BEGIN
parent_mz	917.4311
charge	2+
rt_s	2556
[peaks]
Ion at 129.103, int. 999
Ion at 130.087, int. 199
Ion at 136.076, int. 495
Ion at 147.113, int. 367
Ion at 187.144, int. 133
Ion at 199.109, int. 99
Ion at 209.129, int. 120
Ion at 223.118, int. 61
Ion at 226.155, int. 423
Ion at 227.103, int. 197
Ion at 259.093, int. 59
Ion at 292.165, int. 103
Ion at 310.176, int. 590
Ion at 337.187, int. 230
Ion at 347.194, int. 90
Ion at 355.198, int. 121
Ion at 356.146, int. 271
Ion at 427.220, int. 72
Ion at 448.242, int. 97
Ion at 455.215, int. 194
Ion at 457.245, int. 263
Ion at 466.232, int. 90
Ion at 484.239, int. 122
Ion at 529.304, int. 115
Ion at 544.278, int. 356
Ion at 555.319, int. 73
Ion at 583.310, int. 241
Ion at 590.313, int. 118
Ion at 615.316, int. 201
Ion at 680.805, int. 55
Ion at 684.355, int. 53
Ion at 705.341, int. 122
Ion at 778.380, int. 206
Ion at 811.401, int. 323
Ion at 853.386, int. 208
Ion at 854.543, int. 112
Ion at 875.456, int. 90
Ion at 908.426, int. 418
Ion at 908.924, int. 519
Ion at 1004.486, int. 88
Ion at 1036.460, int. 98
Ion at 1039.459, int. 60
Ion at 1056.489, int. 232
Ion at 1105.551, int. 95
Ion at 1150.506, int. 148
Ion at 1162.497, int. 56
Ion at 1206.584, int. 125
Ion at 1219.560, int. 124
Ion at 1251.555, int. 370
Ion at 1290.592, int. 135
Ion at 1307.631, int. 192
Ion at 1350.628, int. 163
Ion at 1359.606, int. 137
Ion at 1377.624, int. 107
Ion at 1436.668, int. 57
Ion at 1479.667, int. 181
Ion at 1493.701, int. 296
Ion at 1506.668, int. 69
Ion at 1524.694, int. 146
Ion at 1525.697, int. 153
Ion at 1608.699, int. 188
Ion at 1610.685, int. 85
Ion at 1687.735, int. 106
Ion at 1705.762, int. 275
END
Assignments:
y1-H2O 129.103
y1-NH3 130.087
imm Y 136.076
y1 147.113
internal PE-CO 199.109
b2-NH3 209.129
b2 226.155
internal PE 227.103
internal EE 259.093
y2-H2O 292.165
y2 310.176
b3-H2O 337.187
b3 355.198
internal PEE 356.146
b8-H2O^2+ 455.215
y3 457.245
b4-H2O 466.232
b4 484.239
y4 544.278
a5 555.319
b5 583.310
y5 615.316
b12-NH3^2+ 680.805
b6 684.355
y6 778.380
y14^2+ 853.386
precursor-H2O^2+ 908.426
precursor-NH3^2+ 908.924
y8 1036.460
b9-NH3 1039.459
b9 1056.489
y9 1150.506
b10 1219.560
y10 1251.555
b11 1290.592
y11 1350.628
b12-H2O 1359.606
b12 1377.624
y12 1479.667
b13-H2O 1506.668
b13 1524.694
b13 isotope 1525.697
y13 1608.699
b14 1687.735
y14 1705.762
Candidates:
1) KPEEVTNEEYASFYK	secure
Modifications: none
Elemental formula: C83H120N18O29
Calculated monoisotopic mass: 1832.8469 Da
Matched intensity: 81%
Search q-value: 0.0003
Source protein: Heat shock protein 90 (PF3D7_0708400, Q8IC05)
Observed mass: 1832.848 Da
Order not shown by the fragments: none

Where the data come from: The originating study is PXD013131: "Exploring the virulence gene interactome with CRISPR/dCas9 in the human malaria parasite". The specimen is from Plasmodium falciparum 3D7. Conditions of this sample: strain: 3D7. Proteins were proteolysed with trypsin. Run on Q Exactive HF-X, fragmented with HCD.